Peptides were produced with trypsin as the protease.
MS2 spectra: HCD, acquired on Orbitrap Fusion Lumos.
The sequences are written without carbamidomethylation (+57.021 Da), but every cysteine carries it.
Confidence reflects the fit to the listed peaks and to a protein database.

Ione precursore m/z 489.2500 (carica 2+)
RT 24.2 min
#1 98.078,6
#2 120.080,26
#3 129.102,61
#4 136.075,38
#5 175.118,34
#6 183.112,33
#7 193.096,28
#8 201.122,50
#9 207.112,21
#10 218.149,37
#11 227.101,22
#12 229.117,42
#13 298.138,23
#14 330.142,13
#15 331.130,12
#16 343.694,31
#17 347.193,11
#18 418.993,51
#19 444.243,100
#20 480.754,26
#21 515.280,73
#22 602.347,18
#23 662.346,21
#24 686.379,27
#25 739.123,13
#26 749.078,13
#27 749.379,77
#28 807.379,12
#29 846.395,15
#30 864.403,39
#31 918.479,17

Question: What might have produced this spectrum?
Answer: LDSFAPEAK
Confidence in the match: very high

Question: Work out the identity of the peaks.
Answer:
m/z 120.080: imm. F
m/z 129.102: y1-H2O
m/z 201.122: a2
m/z 218.149: y2
m/z 227.101: internal PE
m/z 229.117: b2
m/z 298.138: b3-H2O
m/z 347.193: y3
m/z 444.243: y4
m/z 515.280: y5
m/z 662.346: y6
m/z 749.379: y7
m/z 846.395: y8-H2O
m/z 864.403: y8

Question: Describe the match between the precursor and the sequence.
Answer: Since the calculated m/z is 489.2506, the error works out to -1.1 ppm.